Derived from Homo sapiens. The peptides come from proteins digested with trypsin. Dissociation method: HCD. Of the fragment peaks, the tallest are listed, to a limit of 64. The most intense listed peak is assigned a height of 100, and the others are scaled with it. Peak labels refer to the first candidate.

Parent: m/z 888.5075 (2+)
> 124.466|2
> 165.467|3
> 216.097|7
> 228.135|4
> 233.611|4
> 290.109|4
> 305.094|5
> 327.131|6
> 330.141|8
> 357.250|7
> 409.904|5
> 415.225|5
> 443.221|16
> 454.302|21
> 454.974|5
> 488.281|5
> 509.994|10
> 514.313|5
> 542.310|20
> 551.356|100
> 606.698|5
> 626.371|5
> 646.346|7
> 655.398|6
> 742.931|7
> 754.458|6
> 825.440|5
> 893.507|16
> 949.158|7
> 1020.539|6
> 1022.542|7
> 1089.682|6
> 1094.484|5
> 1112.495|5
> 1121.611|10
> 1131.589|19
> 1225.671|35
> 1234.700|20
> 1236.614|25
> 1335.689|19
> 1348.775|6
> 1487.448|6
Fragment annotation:
mz,ion
357.25,y3 +PIK
454.30,y4 +P
551.36,y5 +P
893.51,y9
1022.54,y10 +E
1121.61,y11 +V
1234.70,y12 +L
742.93,y14²⁺ +HI
542.31,b4
655.40,b5 +L
754.46,b6 +V
1225.67,b11
514.31,a4
Leading candidate: KYHILVEGDGIPPPIK
Assignment confidence: near certain, 99%
Competing matches: none close
PTMs: none | Calculated monoisotopic mass: 1774.9982 Da | Error: +1.3 ppm | Explained intensity: 55% | Bond coverage: 8 of 15 | Source protein: Probable ATP-dependent RNA helicase DDX41 (DDX41, Q9UJV9)